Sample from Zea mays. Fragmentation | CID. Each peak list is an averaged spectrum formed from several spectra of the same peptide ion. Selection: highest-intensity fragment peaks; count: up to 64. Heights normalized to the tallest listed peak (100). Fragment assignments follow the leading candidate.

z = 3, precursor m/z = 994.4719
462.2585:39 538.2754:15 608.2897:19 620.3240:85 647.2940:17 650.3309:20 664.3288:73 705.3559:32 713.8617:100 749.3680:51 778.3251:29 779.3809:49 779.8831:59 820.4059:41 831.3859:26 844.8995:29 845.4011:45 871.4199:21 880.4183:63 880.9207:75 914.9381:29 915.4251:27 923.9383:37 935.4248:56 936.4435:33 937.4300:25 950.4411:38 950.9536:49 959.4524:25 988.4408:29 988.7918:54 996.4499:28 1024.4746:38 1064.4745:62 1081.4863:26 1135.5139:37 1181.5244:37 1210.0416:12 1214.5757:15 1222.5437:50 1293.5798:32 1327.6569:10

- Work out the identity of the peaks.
  462.2585 = y4; 538.2754 = b5; 620.3240 = y6; 647.2940 = y13++; 664.3288 = b14++; 713.8617 = b15++; 749.3680 = y7; 778.3251 = y15++; 779.3809 = b16++; 779.8831 = b16++ isotope; 820.4059 = y8; 844.8995 = b17++; 845.4011 = b17++ isotope; 871.4199 = b18-H2O++; 880.4183 = b18++; 880.9207 = b18++ isotope; 914.9381 = b19-H2O++; 915.4251 = b19-H2O++ isotope; 923.9383 = b19++; 935.4248 = y9; 936.4435 = y9 isotope; 950.4411 = b20-H2O++; 950.9536 = b20-H2O++ isotope; 959.4524 = b20++; 988.4408 = p-H2O+++; 988.7918 = p-NH3+++; 1064.4745 = y10; 1081.4863 = b22++; 1135.5139 = y11; 1181.5244 = b24++; 1210.0416 = b25++; 1214.5757 = b13; 1222.5437 = y12; 1293.5798 = y13; 1327.6569 = b14

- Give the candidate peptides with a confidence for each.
  MAVVHTTGTTGTGLVMMASAEDAEGTSLSR [99%]

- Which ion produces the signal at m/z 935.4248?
  The peak at m/z 935.4248 comes from y9, that is, the last 9 residues (DAEGTSLSR), charge 1+.

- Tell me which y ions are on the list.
  y4, y6, y7, y8, y9, y10, y11, y12, y13 and y15.